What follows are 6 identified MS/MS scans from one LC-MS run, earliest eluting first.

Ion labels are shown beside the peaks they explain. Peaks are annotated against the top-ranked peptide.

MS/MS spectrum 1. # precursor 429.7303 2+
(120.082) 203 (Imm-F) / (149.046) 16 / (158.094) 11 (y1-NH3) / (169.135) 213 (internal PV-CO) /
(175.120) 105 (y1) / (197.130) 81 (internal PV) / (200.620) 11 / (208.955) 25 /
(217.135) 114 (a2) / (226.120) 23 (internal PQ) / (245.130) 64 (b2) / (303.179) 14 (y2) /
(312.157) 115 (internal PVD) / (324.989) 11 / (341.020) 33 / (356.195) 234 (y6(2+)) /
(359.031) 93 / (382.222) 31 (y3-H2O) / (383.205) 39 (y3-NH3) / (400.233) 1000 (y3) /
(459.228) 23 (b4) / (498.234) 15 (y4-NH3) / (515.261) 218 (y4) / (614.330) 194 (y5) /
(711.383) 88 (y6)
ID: FPVDPQR
Estimated confidence: confident, 99%
Modifications: none
Explained intensity: 94%
Source protein: S-formylglutathione hydrolase (ESD, P10768)

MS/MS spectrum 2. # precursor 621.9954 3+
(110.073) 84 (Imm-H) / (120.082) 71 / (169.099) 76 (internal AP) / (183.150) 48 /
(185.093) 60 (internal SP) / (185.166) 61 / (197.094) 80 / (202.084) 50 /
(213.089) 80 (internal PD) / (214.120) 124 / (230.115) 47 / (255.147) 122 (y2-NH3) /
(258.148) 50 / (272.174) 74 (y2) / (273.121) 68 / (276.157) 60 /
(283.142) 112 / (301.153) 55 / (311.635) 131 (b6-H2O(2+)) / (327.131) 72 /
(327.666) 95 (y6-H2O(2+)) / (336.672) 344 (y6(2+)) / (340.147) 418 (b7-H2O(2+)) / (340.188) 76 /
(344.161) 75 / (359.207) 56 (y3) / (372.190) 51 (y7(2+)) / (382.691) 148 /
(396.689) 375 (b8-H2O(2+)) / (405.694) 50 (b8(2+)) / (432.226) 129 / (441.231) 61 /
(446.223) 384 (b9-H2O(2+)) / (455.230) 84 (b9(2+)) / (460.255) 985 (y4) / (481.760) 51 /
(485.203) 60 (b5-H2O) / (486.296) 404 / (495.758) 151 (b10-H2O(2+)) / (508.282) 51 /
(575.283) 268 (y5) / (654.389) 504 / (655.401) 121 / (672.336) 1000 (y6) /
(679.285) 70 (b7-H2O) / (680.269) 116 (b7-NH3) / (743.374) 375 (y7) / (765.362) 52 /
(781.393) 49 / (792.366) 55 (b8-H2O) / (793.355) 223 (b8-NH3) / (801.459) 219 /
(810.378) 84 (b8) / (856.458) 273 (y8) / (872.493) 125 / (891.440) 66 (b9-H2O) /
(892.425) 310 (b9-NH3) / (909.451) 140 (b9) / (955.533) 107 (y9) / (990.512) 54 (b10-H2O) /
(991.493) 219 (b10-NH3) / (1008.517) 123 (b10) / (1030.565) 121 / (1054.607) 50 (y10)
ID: QSASEHGLVVIAPDTSPR
Estimated confidence: confident, 99%
Modifications: none
Explained intensity: 70%
Source protein: S-formylglutathione hydrolase (ESD, P10768)

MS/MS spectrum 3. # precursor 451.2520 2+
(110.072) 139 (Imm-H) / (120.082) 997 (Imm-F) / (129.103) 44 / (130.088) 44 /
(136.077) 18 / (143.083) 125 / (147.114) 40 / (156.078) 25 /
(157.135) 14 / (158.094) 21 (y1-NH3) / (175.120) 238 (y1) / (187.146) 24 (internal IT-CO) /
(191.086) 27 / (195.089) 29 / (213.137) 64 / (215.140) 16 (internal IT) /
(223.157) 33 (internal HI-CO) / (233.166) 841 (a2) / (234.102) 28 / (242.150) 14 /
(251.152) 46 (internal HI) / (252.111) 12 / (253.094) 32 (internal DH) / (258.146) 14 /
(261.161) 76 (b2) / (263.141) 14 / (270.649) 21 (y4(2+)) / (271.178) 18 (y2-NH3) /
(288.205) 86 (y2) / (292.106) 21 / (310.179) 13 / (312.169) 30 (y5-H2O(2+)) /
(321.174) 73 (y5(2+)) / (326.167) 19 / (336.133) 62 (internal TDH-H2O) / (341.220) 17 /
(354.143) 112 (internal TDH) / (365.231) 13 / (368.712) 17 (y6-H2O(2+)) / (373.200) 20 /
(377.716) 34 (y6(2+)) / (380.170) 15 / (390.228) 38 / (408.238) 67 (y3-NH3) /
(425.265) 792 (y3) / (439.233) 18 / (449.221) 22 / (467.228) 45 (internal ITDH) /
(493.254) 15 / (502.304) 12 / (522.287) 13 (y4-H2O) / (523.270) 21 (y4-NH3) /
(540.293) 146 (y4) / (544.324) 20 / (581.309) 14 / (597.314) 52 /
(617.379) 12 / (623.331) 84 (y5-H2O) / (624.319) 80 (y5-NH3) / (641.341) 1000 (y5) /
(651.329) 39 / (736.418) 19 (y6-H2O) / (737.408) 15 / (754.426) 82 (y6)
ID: FITDHIR
Estimated confidence: confident, 99%
Modifications: none
Explained intensity: 86%
Source protein: S-formylglutathione hydrolase (ESD, P10768)

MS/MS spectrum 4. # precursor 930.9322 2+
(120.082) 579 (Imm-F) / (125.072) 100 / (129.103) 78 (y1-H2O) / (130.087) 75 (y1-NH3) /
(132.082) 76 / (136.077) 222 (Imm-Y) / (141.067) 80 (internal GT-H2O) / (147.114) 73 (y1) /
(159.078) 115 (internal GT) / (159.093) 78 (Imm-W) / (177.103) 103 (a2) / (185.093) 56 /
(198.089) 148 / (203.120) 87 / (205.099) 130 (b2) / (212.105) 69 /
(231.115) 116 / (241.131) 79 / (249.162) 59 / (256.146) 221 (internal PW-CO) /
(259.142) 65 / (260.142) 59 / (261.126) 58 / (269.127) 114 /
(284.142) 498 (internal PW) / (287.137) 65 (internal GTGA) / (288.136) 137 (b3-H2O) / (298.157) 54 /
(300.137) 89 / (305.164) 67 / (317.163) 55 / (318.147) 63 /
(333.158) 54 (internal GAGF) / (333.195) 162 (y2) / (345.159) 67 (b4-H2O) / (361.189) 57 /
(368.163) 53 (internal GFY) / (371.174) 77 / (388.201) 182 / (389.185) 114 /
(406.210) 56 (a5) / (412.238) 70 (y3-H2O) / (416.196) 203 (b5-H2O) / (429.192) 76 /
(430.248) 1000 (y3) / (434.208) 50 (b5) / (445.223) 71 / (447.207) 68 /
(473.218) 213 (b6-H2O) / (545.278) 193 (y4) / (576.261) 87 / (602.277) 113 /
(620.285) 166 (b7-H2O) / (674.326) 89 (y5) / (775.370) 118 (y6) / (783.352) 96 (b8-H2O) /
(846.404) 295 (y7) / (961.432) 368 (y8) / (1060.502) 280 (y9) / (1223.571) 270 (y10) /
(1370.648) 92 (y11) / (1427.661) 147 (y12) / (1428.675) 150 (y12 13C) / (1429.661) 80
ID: FGTGAGFYVDATEDPWK
Estimated confidence: confident, 99%
Modifications: none
Explained intensity: 74%
Source protein: S-formylglutathione hydrolase (ESD, P10768)

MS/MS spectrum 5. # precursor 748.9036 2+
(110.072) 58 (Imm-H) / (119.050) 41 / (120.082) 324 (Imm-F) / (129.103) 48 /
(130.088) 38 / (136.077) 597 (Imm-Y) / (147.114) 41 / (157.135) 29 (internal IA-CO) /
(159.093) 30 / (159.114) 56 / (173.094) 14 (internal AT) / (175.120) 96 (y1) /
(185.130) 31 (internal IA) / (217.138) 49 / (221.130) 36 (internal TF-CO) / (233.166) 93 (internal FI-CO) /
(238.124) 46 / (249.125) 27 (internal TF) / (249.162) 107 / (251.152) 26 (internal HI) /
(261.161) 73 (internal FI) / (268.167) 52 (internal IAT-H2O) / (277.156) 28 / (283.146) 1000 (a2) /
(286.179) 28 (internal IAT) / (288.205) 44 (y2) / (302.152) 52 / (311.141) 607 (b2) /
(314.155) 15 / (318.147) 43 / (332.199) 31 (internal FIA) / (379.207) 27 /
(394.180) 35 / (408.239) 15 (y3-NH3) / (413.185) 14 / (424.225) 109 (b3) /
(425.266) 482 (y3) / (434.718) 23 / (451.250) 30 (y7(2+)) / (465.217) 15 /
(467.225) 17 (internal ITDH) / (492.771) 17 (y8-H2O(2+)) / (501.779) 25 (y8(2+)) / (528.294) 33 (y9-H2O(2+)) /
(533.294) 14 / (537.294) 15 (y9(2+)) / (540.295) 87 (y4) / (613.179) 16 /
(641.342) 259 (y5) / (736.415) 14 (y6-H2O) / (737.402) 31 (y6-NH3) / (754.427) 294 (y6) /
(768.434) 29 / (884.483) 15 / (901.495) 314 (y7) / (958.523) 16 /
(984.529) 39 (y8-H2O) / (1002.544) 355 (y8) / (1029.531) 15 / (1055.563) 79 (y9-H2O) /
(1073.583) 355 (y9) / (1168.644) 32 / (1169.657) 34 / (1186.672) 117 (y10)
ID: YFIATFITDHIR
Estimated confidence: confident, 99%
Modifications: none
Explained intensity: 87%
Source protein: S-formylglutathione hydrolase (ESD, P10768)

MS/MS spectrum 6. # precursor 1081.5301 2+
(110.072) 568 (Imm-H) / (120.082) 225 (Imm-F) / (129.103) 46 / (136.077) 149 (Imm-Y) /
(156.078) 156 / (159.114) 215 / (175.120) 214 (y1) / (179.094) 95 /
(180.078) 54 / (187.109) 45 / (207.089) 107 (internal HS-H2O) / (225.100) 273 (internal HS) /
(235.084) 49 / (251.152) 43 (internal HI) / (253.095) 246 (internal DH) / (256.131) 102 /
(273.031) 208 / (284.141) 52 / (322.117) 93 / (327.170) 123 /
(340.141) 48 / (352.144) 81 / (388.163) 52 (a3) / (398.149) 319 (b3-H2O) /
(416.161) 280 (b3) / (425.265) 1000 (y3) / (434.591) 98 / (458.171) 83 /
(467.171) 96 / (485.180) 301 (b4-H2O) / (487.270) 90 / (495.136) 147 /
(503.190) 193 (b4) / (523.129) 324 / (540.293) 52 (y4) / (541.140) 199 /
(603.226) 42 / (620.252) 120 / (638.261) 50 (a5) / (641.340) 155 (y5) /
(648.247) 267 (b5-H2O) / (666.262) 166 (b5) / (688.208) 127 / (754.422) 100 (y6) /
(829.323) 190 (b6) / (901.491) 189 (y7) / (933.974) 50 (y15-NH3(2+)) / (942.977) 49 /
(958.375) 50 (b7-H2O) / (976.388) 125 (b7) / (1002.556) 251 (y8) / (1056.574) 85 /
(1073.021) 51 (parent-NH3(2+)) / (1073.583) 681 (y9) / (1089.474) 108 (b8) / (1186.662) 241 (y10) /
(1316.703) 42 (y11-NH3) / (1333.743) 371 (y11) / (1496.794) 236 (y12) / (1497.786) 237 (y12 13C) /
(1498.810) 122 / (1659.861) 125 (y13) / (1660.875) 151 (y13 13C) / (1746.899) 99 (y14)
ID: YDHSYYFIATFITDHIR
Estimated confidence: confident, 99%
Modifications: none
Explained intensity: 73%
Source protein: S-formylglutathione hydrolase (ESD, P10768)

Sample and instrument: The sample is from Homo sapiens. Fragmentation by HCD.